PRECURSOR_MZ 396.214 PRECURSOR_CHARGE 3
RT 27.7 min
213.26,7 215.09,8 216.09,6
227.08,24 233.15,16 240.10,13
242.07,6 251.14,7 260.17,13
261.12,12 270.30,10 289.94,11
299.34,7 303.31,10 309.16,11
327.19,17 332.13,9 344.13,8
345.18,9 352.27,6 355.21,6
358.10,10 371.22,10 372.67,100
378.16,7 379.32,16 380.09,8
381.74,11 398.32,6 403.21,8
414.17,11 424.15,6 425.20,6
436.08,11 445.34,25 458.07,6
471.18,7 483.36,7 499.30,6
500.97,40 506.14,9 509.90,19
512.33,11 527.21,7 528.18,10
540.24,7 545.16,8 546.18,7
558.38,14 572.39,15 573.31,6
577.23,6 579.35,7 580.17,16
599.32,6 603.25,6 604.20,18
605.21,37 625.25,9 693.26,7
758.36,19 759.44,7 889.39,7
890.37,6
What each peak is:
303.31 → y3
572.39 → y5
758.36 → y6
889.39 → y7
445.34 → y7++
509.90 → y8++
558.38 → y9++
372.67 → y9+++
471.18 → b8++
500.97 → y4 or y8-H2O++
573.31 → y5 isotope
759.44 → y6 isotope
Assignment: APEMWAK(but)GVK [0.80] or APEMWAKGVK(but) [0.05]
The site of the modification is ambiguous.
Precursor neutral mass: 1185.620 Da

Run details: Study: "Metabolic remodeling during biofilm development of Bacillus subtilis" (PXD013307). Sampled organism(s): Bacillus subtilis subsp. subtilis NCIB 3610 = ATCC 6051 = DSM 10. Recorded for this sample: strain: NCIB 3610; material: pellicle biofilm cells; time: 28 h. Protein digestion was performed with trypsin. The spectra were recorded with HCD fragmentation. Fragments were measured at unit resolution, so match them within 0.5 m/z.